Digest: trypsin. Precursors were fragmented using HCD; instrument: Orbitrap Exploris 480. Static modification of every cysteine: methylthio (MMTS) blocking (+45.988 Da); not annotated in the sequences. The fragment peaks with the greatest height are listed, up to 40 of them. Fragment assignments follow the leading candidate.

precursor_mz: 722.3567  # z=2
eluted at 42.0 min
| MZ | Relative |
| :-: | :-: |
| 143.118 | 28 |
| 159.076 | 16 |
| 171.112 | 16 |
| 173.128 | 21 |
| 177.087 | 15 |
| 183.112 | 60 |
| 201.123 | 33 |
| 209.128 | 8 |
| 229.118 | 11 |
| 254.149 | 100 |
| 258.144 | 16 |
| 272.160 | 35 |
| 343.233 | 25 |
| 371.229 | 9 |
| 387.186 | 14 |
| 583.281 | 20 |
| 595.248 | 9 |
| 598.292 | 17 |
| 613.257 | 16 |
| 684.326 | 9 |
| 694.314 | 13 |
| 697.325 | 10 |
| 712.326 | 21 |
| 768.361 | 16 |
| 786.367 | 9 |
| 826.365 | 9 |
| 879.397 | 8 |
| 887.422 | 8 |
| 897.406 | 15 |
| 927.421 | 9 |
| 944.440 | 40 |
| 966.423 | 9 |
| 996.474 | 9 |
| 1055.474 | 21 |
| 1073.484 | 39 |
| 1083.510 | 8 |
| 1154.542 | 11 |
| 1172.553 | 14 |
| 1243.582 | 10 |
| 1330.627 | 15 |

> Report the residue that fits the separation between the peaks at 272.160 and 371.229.
The spacing comes out at 99.069. That corresponds to valine (V), residue mass 99.068.

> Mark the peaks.
177.087 -> y2 +SA, 598.292 -> y6, 786.367 -> y8 +TS, 887.422 -> y9 +T, 944.440 -> y10 +G, 1073.484 -> y11 +E, 1172.553 -> y12 +V, 1243.582 -> y13 +A, 1330.627 -> y14 +S, 201.123 -> b2 +IS, 272.160 -> b3 +A, 371.229 -> b4 +V, 159.076 -> y2-H2O, 768.361 -> y8-H2O, 927.421 -> y10-NH3, 1055.474 -> y11-H2O, 1154.542 -> y12-H2O, 183.112 -> b2-H2O, 254.149 -> b3-H2O, 173.128 -> a2, 343.233 -> a4, 143.118 -> internal AV-CO, 171.112 -> internal AV, 229.118 -> internal VE, 258.144 -> internal SAV, 387.186 -> internal SAVE

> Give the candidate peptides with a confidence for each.
ISAVEGTTSHVNASA, 0.99

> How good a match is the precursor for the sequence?
The theoretical m/z is 722.3573, which gives an error of -0.9 ppm.

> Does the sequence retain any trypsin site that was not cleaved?
Zero missed sites.